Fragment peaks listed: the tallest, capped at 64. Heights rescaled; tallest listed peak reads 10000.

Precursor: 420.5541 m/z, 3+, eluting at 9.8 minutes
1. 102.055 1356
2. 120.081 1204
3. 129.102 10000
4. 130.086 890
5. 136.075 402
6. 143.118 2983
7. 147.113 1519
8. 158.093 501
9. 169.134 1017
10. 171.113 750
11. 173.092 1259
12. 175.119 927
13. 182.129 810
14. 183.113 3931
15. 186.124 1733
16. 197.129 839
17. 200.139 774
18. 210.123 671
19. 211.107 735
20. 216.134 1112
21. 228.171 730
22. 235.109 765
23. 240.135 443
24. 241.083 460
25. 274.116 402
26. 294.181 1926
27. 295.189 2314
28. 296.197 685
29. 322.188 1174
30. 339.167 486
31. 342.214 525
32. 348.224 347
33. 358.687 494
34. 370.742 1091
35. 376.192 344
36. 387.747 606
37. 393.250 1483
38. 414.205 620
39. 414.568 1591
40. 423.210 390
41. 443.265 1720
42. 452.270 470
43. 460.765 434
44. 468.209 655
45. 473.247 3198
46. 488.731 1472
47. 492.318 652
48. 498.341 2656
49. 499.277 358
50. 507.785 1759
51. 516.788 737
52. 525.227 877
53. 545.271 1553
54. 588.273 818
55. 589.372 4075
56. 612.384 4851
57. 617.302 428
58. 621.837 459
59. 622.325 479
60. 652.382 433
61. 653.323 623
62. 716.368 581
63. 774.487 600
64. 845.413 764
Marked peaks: 102.055 -> E immonium, 143.118 -> a2+, 158.093 -> y1-NH3+, 171.113 -> b2+, 175.119 -> y1+, 358.687 -> y6++, 376.192 -> y3+, 414.205 -> y7-H2O++, 423.210 -> y7++, 473.247 -> y4+, 488.731 -> y8++, 545.271 -> y9++, 588.273 -> y5+, 716.368 -> y6+, 845.413 -> y7+
Sequence: GILMEKDPSNR
Reliability: 99%
Close rivals: nothing close
Mods: none; Error: +5.2 ppm; Share of listed intensity explained: 21%; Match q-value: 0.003; Protein match: Zinc ABC transporter substrate-binding protein (GFC01_06365, A0A6N7IPC6); Position in protein: 132-142; Neutral mass: 1258.640 Da; Termini: one end was not made by the enzyme

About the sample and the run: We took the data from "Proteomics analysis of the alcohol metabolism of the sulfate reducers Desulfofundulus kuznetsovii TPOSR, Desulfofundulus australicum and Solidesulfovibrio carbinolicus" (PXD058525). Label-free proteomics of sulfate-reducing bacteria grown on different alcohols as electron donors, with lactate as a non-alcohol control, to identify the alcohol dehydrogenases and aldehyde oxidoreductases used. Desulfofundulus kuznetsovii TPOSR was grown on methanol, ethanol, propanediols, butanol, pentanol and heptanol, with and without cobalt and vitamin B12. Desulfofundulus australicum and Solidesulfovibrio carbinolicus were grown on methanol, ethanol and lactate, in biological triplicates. Experimental condition: organism: Desulfofundulus kuznetsovii; strain: TPOSR; material: cells; genotype: wild type; treatment: electron donor: lactate (control); dose: 20 mM; time: mid-exponential phase; setting: 55 °C. The protease used was trypsin. Peptides were fragmented with HCD and the spectra were recorded on Orbitrap Exploris 480.